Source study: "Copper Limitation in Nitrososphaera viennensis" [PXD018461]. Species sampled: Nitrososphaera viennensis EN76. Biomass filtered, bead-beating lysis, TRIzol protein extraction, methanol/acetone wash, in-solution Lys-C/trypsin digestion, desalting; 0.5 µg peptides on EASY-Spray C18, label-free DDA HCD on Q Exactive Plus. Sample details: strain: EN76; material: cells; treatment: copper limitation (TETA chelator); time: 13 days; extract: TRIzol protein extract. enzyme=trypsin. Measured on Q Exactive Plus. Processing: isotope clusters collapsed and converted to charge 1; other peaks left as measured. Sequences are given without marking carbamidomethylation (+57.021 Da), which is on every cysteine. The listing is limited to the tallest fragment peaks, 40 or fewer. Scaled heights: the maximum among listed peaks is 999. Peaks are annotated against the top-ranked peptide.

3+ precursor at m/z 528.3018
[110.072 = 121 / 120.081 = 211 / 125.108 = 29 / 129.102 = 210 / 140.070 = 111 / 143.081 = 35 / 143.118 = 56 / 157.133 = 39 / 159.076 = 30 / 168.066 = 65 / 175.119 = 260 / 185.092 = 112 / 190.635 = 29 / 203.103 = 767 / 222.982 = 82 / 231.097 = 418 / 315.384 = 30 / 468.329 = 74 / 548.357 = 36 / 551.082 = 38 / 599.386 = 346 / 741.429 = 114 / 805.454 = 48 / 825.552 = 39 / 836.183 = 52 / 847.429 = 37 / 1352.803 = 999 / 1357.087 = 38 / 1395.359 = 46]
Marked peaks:
175.119: y1
203.103: a2
231.097: b2
548.357: y9 2+
599.386: y5
741.429: y13 2+
825.552: y7
1352.803: y12
Possible sequences:
#1 TEAGENRLLPITIR (90%)
Mods: none; Chemical formula: C68H119N21O22; Monoisotopic mass: 1581.8839 Da; Mass error: -0.2 ppm; Explained intensity: 67%; Cleavages seen: 6 of 13; Source protein: Multifunctional fusion protein (rpoA, A0A060HJ87); Position in protein: 224-237; Organism: Nitrososphaera viennensis; Order taken from the database: A3-E5, N6-R7, P10-I13